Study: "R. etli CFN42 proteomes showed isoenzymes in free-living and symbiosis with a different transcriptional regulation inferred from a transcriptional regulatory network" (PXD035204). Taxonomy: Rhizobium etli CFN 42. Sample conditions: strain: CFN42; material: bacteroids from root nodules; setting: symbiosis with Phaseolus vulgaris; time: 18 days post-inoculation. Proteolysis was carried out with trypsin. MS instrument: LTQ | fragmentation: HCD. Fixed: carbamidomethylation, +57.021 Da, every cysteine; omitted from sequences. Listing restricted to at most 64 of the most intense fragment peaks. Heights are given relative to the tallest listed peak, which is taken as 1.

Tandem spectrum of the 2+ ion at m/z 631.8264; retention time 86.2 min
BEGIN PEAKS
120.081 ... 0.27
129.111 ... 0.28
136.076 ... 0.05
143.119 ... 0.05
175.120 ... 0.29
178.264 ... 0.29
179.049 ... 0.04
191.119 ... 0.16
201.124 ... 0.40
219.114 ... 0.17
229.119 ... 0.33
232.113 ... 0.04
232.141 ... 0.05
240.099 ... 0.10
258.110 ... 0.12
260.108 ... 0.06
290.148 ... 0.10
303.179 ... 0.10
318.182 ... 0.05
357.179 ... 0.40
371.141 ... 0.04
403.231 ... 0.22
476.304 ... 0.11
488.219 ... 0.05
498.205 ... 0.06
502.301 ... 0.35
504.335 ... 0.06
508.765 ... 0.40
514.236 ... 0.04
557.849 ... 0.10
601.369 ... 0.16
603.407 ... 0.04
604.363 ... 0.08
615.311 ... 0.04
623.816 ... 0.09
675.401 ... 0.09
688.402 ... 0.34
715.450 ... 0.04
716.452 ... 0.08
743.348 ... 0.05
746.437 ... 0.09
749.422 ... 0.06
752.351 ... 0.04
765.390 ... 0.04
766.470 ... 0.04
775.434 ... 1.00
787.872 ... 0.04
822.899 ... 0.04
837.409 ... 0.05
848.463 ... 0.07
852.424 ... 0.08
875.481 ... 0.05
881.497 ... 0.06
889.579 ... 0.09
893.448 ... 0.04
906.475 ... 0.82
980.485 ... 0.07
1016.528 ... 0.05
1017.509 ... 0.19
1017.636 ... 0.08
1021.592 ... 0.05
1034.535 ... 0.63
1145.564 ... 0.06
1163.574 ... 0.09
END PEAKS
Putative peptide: VEQMSSVVLDR [0.99]
Mods: none; Formula: C52H91N15O19S; Error: +3.6 ppm; Explained intensity: 65%; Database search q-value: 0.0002; Source protein: Cytochrome c oxidase assembly protein CtaG (ctaG, Q2KBM0); Species: Rhizobium etli
Interpreted peaks: 175.12 (y1), 201.12 (a2), 229.12 (b2), 232.11 (int. QM-CO), 240.10 (int. EQ-H2O), 258.11 (int. EQ), 260.11 (int. QM), 290.15 (y2), 357.18 (b3), 403.23 (y3), 488.22 (b4), 502.30 (y4), 508.77 (y9-H2O++), 601.37 (y5), 688.40 (y6), 743.35 (b7-H2O), 775.43 (y7), 906.48 (y8), 1016.53 (y9-H2O), 1017.51 (y9-NH3), 1034.54 (y9), 1145.56 (y10-H2O), 1163.57 (y10)